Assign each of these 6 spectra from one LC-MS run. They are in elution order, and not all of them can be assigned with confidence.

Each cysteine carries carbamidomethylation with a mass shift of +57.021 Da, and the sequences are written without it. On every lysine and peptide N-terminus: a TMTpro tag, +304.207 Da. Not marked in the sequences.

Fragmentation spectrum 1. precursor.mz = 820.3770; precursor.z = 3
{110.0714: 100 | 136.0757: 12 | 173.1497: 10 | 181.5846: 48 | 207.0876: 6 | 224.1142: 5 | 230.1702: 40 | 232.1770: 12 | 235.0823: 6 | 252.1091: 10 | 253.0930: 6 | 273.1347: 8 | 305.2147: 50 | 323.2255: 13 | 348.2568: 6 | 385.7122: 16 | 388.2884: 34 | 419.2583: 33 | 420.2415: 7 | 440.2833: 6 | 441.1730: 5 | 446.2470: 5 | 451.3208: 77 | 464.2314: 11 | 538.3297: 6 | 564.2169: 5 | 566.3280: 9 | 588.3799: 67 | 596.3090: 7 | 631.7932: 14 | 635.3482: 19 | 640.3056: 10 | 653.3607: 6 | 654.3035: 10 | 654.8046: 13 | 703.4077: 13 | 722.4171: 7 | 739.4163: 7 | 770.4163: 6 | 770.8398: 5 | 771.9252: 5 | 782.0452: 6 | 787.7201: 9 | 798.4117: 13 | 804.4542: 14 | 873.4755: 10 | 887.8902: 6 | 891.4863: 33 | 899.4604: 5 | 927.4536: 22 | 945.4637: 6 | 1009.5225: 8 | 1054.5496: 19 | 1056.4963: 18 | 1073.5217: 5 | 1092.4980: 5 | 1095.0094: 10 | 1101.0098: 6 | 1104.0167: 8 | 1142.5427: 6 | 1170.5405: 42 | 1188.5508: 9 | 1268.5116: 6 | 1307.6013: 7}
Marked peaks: H immonium at 110.0714, y1 at 451.3208, y2 at 588.3799, intact tag at 305.2147, b7-H3PO4 at 1170.5405, y5 at 891.4863, b1 at 419.2583, b5-H3PO4 at 927.4536, y6 at 1054.5496, b3-H3PO4 at 635.3482, b6-H3PO4 at 1056.4963, y4 at 804.4542, b4-H3PO4 at 798.4117, y3 at 703.4077, b8-H3PO4^2+ 13C at 654.8046, Y immonium at 136.0757, b8-H3PO4^2+ at 654.3035, NH internal at 252.1091, y5-H2O at 873.4755, b2 at 566.3280, precursor-H3PO4^3+ at 787.7201, b8-H3PO4 at 1307.6013, y7^2+ at 596.3090, DH internal at 253.0930, b7 at 1268.5116, a2 at 538.3297, NH-CO internal at 224.1142, STDH internal at 441.1730, y5^2+ at 446.2470
Candidate: NFS[Phospho]YEENHYSTDHK, confident
Elemental formula: C93[13C]14H154N23[15N]4O37P
Share of listed intensity explained: 63%
Protein's organism: Plasmodium falciparum
Measured neutral mass: 2458.109 Da

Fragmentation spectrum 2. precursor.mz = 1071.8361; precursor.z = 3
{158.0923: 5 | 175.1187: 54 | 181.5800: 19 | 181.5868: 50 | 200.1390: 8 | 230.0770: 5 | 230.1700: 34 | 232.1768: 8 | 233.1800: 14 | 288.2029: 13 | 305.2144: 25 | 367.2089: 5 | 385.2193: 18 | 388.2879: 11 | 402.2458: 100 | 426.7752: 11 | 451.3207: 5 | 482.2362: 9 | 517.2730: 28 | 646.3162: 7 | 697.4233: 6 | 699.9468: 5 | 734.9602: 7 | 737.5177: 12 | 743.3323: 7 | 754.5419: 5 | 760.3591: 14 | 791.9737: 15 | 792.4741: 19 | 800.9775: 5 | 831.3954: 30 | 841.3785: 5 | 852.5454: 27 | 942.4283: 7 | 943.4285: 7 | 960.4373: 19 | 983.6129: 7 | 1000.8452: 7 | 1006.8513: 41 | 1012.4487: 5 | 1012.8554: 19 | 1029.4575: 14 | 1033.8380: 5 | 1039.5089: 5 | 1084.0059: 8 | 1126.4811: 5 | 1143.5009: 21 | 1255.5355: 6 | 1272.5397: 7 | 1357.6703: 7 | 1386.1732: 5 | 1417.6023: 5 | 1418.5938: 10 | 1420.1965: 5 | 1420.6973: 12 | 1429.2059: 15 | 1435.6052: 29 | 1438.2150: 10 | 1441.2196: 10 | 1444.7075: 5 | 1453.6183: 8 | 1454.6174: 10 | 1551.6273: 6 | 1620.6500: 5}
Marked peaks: y3 at 402.2458, y1 at 175.1187, y7 at 831.3954, y12-H3PO4 at 1435.6052, y4 at 517.2730, b2 at 852.5454, intact tag at 305.2144, y10-H3PO4 at 1143.5009, y8 at 960.4373, b6-H3PO4^2+ 13C at 792.4741, y3-NH3 at 385.2193, b6-H3PO4^2+ at 791.9737, y9-H3PO4 at 1029.4575, y6 at 760.3591, y2 at 288.2029, b1 at 737.5177, b2^2+ at 426.7752, y6-NH3 at 743.3323, y11-H3PO4 at 1272.5397, y8-H2O 13C at 943.4285, y5 at 646.3162, y8-H2O at 942.4283, y1-NH3 at 158.0923, DN internal at 230.0770, b4^2+ at 699.9468
Candidate: KDNKS[Phospho]DYENS[Phospho]EANEDNIR, confident
Elemental formula: C109[13C]21H210N30[15N]6O53P2
Share of listed intensity explained: 55%
Protein's organism: Plasmodium falciparum
Measured neutral mass: 3212.486 Da

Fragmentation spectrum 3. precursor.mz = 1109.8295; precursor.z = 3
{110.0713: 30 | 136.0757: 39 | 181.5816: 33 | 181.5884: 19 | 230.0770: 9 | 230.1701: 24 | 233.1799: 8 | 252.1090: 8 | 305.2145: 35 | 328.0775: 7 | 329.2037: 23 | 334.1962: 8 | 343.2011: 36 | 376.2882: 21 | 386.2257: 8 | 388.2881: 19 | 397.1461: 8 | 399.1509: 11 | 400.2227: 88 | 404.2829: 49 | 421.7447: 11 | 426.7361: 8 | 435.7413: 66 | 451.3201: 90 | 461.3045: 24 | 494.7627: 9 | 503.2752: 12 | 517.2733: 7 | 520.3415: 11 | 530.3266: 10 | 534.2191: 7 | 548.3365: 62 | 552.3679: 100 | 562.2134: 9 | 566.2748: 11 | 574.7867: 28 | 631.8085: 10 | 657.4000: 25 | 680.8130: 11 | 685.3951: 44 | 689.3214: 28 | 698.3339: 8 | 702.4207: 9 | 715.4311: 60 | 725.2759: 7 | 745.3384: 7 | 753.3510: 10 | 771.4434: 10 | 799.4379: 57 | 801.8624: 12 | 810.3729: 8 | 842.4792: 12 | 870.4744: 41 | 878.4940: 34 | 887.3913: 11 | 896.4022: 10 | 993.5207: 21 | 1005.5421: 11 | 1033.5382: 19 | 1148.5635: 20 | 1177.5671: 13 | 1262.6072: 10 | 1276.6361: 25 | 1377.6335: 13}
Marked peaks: y2 at 552.3679, y1 at 451.3201, b5^2+ at 400.2227, b6^2+ at 435.7413, b3 at 548.3365, y3 at 715.4311, b5 at 799.4379, b1 at 404.2829, b4 at 685.3951, b6 at 870.4744, Y immonium at 136.0757, b4^2+ at 343.2011, intact tag at 305.2145, y4 at 878.4940, H immonium at 110.0713, b10^2+ at 689.3214, b8^2+ at 574.7867, y8-H3PO4 at 1276.6361, a4 at 657.4000, b2 at 461.3045, a1 at 376.2882, y5 at 993.5207, b8 at 1148.5635, b7 at 1033.5382, b10 at 1377.6335, y7-H3PO4 at 1177.5671, b12-NH3^2+ at 801.8624, a6 at 842.4792, b14-NH3^2+ at 887.3913, b8-NH3^2+ at 566.2748, b10-NH3^2+ at 680.8130, a7 at 1005.5421, a3 at 520.3415, b11^2+ at 753.3510, b9 at 1262.6072, b9^2+ at 631.8085, a5 at 771.4434, b3-H2O at 530.3266, DN internal at 230.0770, b4-H2O^2+ at 334.1962, HN internal at 252.1090, b12^2+ at 810.3729, b6-H2O^2+ at 426.7361, b7^2+ at 517.2733
Candidate: VGSHNAYDNDQNNGYVS[Phospho]DDYYTK, confident
Elemental formula: C128[13C]14H206N33[15N]4O53P
Share of listed intensity explained: 83%
Protein's organism: Plasmodium falciparum
Measured neutral mass: 3326.467 Da

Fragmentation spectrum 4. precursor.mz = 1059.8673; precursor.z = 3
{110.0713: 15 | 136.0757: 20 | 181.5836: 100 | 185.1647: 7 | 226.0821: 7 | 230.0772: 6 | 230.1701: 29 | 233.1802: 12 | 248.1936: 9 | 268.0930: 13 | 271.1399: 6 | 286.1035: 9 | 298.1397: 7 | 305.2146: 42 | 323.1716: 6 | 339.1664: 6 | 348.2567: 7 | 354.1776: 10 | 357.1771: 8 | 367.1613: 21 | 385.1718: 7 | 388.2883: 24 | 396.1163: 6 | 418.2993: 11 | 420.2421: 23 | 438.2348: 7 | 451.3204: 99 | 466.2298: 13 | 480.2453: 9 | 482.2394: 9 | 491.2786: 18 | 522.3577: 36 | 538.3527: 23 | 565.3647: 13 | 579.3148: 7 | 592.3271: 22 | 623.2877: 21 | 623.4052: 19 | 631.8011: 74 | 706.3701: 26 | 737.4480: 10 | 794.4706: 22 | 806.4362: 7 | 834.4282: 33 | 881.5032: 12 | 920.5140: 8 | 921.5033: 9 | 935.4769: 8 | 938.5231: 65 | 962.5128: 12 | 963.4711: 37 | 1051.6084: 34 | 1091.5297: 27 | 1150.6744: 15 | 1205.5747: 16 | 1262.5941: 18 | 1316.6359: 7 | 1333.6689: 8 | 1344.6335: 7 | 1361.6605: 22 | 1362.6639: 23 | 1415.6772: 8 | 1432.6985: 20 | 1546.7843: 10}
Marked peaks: y1 at 451.3204, y7 at 938.5231, intact tag at 305.2146, b6 at 963.4711, y2 at 522.3577, y8 at 1051.6084, b5 at 834.4282, b7 at 1091.5297, b4 at 706.3701, b10 13C at 1362.6639, b1 at 420.2421, b10 at 1361.6605, y5 at 794.4706, b3 at 592.3271, b11 at 1432.6985, y3 at 623.4052, b9 at 1262.5941, b2 at 491.2786, b8 at 1205.5747, y9 at 1150.6744, y6 at 881.5032, y4 at 737.4480, y7-NH3 at 921.5033, a6 at 935.4769, b11-NH3 at 1415.6772, y7-H2O at 920.5140, a10 at 1333.6689, a5 at 806.4362, b10-NH3 at 1344.6335, NGV internal at 271.1399
Candidate: DATNQEQNGVALS[Phospho]SEVVIGSGNTAK, possible; DATNQEQNGVALSS[Phospho]EVVIGSGNTAK, possible
The site of the modification is ambiguous.
Protein's organism: Plasmodium falciparum
Measured neutral mass: 3176.580 Da

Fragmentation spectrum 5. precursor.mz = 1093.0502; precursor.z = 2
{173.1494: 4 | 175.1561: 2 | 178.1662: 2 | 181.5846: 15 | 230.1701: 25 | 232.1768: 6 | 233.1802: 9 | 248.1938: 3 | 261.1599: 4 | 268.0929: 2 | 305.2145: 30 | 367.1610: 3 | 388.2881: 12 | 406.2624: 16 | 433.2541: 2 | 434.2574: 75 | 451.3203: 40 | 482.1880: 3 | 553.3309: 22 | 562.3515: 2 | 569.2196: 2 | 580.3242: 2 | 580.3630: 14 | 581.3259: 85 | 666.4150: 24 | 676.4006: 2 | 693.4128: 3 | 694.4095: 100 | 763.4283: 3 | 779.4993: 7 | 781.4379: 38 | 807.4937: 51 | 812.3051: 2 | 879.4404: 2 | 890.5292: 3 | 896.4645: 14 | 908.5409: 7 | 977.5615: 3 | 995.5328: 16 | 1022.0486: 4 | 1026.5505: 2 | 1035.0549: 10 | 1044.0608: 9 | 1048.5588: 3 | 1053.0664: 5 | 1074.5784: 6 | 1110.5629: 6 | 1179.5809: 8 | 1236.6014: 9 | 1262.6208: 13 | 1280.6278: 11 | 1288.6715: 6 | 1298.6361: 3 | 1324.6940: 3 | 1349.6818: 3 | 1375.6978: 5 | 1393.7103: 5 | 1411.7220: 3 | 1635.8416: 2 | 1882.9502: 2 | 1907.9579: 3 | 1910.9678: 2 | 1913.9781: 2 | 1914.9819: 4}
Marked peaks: b3 at 694.4095, b2 at 581.3259, b1 at 434.2574, b4 at 807.4937, y1 at 451.3203, y4 at 781.4379, intact tag at 305.2145, a3 at 666.4150, a2 at 553.3309, y6 at 995.5328, a1 at 406.2624, y2 at 580.3630, y5 at 896.4645, y9-H3PO4 at 1280.6278, precursor-H3PO4^2+ at 1044.0608, y8-H3PO4 at 1179.5809, b5 at 908.5409, a4 at 779.4993, y7 at 1110.5629, b10-H3PO4 at 1393.7103, FI internal at 261.1599, b5-H2O at 890.5292, y4-H2O at 763.4283, b6-H3PO4 at 977.5615, y2-H2O at 562.3515, y5-NH3 at 879.4404, b3-H2O at 676.4006
Candidate: EFIITS[Phospho]DVDSNEK, probable
Elemental formula: C80[13C]14H152N17[15N]4O35P
Share of listed intensity explained: 76%
Protein's organism: Plasmodium falciparum
Measured neutral mass: 2184.086 Da

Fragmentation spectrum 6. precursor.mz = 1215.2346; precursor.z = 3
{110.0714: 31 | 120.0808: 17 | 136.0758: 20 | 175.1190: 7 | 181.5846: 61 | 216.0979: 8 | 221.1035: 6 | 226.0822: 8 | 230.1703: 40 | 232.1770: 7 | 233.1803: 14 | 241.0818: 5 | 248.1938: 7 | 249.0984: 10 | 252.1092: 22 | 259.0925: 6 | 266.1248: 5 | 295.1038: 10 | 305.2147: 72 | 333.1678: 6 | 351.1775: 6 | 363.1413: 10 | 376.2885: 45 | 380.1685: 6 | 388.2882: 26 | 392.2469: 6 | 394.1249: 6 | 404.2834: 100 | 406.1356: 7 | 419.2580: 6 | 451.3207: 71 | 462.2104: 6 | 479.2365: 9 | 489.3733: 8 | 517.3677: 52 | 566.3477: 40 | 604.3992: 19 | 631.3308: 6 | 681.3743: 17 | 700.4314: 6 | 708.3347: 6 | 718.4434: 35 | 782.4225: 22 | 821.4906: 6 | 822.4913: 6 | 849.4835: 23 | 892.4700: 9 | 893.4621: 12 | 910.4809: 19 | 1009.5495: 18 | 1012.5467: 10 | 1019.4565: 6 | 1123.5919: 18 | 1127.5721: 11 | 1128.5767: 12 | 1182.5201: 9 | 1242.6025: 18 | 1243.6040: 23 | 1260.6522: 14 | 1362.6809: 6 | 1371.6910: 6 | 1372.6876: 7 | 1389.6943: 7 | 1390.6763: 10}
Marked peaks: b1 at 404.2834, intact tag at 305.2147, y1 at 451.3207, b2 at 517.3677, a1 at 376.2885, y2 at 566.3477, b4 at 718.4434, H immonium at 110.0714, b8 13C at 1243.6040, b5 at 849.4835, y4 at 782.4225, HN internal at 252.1092, Y immonium at 136.0758, b3 at 604.3992, y5 at 910.4809, y7 at 1123.5919, b8 at 1242.6025, y6 at 1009.5495, F immonium at 120.0808, y3 at 681.3743, y8 at 1260.6522, b7 13C at 1128.5767, y5-NH3 at 893.4621, b7 at 1127.5721, b6 at 1012.5467, y5-H2O at 892.4700, QHNV internal at 479.2365, TN internal at 216.0979, a2 at 489.3733, y9-NH3 13C at 1372.6876, YDD internal at 394.1249, HNV internal at 351.1775, b4-H2O at 700.4314, a5 13C at 822.4913, a5 at 821.4906, y9-NH3 at 1371.6910, QHN internal at 380.1685, QH internal at 266.1248
Candidate: VISNMYDDFES[Phospho]NQTNIQHNVQTDDK, likely; VISNMYDDFESNQT[Phospho]NIQHNVQTDDK, unlikely
The site of the modification is ambiguous.
Protein's organism: Plasmodium falciparum
Measured neutral mass: 3642.682 Da

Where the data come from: The sample was prepared from Plasmodium falciparum 3D7. The study examines how stimulation loop phosphorylation (T695) and cGMP binding regulate the Plasmodium falciparum cGMP-dependent protein kinase PKG during egress. Schizonts from a PKG-GFP control line and rapamycin-treated T695A and T695E mutant lines were synchronised with compound 2, released for 15 minutes, and profiled by TMTpro 18-plex phosphoproteomics. All conditions are mixed in each run. Sample conditions: strain: 3D7; material: schizonts; treatment: compound 2 for 2 h then washout for 15 min; extract: phosphopeptides (SMOAC TiO2 and Fe-NTA), high pH reversed-phase fraction; tmt mix: PKG-GFP control, pkg T695A and pkg T695E lines (rapamycin treated), 3 biological x 2 technical replicates; fraction: 4. The sample was digested using trypsin. Tandem mass spectra were obtained on Orbitrap Eclipse by means of HCD fragmentation.